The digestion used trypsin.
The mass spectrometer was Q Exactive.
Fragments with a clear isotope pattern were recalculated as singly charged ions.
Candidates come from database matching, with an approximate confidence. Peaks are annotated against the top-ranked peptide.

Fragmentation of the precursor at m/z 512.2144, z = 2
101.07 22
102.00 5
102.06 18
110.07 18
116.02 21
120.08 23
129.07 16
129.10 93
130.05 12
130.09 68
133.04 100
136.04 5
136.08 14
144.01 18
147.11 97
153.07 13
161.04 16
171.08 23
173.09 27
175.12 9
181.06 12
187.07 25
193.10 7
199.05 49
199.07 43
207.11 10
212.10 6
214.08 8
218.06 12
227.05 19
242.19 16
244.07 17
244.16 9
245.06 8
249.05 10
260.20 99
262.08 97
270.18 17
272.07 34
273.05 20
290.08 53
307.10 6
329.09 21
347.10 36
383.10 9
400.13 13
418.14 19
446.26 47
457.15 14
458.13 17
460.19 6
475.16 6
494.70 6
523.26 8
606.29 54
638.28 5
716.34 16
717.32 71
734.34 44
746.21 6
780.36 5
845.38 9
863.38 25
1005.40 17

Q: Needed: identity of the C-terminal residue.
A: It is lysine (K).

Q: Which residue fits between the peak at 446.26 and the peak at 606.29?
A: The interval measures 160.03 and matches cysteine (C) with carbamidomethylation, residue mass 160.03.

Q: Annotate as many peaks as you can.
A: 133.04: a1; 260.20: y2; 147.11: y1; 262.08: a2; 129.10: y1-H2O; 717.32: y6-NH3; 130.09: y1-NH3; 606.29: y5; 290.08: b2; 446.26: y4; 734.34: y6; 347.10: int(C(cam)GE); 272.07: b2-H2O; 863.38: y7; 187.07: int(GE); 101.07: immonium Q; 329.09: int(C(cam)GE-H2O); 418.14: b3; 102.06: immonium E; 716.34: y6-H2O; 242.19: y2-H2O; 400.13: b3-H2O; 218.06: int(C(cam)G); 845.38: y7-H2O; 475.16: int(EQC(cam)G); 746.21: b6-H2O

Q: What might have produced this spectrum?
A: C(cam)EQC(cam)GELK
Reliability: 99%

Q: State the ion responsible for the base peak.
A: mz=133.04; ion=a1; description=the first residue (C), charge 1+, minus CO

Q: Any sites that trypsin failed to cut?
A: No missed cleavages.

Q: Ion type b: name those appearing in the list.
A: b2 and b3.

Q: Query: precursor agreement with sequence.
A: From the calculated m/z, 512.2153, an error of -1.8 ppm follows.